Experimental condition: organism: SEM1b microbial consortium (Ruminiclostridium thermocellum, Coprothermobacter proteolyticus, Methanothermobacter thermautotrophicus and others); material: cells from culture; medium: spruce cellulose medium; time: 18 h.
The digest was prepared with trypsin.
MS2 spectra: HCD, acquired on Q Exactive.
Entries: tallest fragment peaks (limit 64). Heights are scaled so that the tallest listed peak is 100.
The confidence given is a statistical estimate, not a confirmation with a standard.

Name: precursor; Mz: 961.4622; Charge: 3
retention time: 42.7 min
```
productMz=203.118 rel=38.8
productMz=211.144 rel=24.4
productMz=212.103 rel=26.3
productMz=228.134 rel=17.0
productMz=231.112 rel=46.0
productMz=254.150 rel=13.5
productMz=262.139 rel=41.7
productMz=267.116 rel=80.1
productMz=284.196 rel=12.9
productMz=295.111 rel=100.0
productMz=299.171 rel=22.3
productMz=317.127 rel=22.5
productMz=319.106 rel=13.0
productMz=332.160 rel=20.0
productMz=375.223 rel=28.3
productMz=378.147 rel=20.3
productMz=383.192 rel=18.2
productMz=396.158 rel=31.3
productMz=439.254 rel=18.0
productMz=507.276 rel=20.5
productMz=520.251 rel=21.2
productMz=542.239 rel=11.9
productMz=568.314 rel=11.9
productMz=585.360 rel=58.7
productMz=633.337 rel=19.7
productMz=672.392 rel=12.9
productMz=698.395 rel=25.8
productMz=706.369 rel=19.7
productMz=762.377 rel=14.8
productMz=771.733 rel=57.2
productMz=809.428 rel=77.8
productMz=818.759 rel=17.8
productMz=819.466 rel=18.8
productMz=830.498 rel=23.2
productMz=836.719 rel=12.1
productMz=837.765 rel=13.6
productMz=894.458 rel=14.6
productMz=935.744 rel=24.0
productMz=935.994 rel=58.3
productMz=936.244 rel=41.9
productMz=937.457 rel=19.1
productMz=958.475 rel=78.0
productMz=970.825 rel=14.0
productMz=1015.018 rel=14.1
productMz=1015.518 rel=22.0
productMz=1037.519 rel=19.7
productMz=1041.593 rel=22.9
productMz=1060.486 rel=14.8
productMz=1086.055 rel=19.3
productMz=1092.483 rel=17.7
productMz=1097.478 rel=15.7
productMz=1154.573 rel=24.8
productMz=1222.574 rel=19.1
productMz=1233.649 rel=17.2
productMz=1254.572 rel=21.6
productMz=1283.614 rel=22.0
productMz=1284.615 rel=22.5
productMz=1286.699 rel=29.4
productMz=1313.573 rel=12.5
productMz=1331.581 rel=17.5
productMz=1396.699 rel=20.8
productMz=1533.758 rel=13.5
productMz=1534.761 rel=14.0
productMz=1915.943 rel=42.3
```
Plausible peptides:
- M[+15.9949]FTC[+57.0215]GVAALPGVEHLEGYDFSPLIDK [very high]
Backbone bonds with an ion: 14 of 25; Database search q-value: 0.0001; Protein: Hydroxylamine reductase (hcp, O27502); Residues: 209-234; Taxon: Methanothermobacter thermautotrophicus; Precursor neutral mass: 2881.365 Da; Order not shown by the fragments: M1-F2, C4-V6, P10-E13, G17-D19, P22-L23, D25-K26
Peak labels:
228.134,internal GVA
231.112,b2-CH4SO
254.150,internal PGV
262.139,y2
267.116,a2
295.111,b2
299.171,internal GVAA
317.127,internal C[+57.0215]GV
319.106,internal TC[+57.0215]G
332.160,b3-CH4SO
375.223,y3
378.147,b3-H2O
383.192,internal PGVE
396.158,b3
439.254,internal PLID
520.251,internal PGVEH
585.360,y5
633.337,internal PGVEHL
672.392,y6
819.466,y7
958.475,y17(2+)
1015.018,y18(2+)
1015.518,y18(2+) iso1
1086.055,y20(2+)
1154.573,y10
1254.572,b23(2+)
1283.614,y11
1284.615,y11 iso1
1396.699,y12
1533.758,y13
1534.761,y13 iso1
1915.943,y17